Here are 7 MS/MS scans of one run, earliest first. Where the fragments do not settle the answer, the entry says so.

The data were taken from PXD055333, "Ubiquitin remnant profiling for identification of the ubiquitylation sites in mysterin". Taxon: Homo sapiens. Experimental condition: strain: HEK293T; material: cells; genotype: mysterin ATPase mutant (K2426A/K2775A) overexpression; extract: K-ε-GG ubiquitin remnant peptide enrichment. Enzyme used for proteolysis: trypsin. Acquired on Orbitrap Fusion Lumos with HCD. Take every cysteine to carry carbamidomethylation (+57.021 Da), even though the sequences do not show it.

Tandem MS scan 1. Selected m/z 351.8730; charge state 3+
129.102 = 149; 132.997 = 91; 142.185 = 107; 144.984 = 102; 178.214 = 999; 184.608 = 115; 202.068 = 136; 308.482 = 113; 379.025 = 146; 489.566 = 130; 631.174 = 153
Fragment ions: no ion series assigned
Best match: no peptide assigned

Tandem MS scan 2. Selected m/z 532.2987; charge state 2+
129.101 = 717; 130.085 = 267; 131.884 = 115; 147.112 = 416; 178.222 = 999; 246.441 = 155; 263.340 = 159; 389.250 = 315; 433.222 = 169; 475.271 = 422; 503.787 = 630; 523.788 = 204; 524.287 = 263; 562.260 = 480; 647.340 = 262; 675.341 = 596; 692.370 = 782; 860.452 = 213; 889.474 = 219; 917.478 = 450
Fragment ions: no ion series assigned
Best match: unidentified

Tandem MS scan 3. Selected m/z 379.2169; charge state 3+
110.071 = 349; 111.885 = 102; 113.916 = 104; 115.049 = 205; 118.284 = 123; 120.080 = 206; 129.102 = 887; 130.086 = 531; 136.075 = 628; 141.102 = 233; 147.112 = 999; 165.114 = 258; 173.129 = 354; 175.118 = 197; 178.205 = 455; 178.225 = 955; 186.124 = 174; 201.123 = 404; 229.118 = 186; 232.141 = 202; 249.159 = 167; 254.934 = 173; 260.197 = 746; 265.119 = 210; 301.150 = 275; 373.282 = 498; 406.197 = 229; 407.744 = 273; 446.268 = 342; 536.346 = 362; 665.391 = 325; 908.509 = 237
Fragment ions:
- y1, 147.112
- y2, 260.197
- y3, 373.282
- y4, 536.346
- y5, 665.391
- b2, 229.118
- y1-H2O, 129.102
- y1-NH3, 130.086
- a2, 201.123
- internal-EYL, 406.197
- immonium Y, 136.075
Best match: IDK[GG]EYLLK
Probability correct: 98%
Mods: a diglycine remnant of ubiquitin on K3; Explained intensity: 51%

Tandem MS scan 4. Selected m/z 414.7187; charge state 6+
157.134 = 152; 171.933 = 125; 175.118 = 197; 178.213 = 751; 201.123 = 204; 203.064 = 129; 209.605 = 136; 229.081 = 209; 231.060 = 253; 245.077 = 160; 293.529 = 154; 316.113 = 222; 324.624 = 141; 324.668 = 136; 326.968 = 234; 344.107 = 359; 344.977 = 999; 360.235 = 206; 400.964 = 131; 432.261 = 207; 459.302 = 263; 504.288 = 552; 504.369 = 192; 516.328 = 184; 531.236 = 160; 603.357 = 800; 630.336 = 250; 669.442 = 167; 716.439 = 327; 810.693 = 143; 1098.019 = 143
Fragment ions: no ion series assigned
Best match: no confident match

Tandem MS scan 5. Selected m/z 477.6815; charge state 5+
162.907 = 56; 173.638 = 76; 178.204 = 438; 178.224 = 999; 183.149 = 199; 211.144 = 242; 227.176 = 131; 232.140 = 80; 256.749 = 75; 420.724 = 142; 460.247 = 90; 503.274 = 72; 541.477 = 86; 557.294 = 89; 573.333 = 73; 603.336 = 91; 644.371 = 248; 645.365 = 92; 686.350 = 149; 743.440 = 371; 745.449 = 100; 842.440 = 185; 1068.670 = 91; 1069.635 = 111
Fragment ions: no ion series assigned
Best match: unassigned

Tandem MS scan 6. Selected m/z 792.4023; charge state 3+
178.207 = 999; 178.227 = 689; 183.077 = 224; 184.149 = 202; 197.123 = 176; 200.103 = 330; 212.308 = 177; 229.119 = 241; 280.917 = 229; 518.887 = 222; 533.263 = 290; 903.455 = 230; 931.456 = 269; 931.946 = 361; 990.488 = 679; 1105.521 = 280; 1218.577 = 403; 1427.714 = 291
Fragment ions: no ion series assigned
Best match: unassigned

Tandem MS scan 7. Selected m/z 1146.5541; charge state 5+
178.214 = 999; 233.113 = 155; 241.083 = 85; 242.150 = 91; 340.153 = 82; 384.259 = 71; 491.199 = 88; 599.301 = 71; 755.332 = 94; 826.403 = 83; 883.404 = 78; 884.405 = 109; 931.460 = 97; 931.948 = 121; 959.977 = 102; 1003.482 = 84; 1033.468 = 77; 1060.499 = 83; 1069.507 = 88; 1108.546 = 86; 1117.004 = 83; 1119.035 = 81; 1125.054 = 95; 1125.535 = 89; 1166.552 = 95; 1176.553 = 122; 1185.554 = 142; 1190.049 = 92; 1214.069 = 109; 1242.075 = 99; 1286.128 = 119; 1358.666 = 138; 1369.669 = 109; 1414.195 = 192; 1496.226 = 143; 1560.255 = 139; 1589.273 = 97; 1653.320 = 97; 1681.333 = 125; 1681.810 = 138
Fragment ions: no ion series assigned
Best match: not identified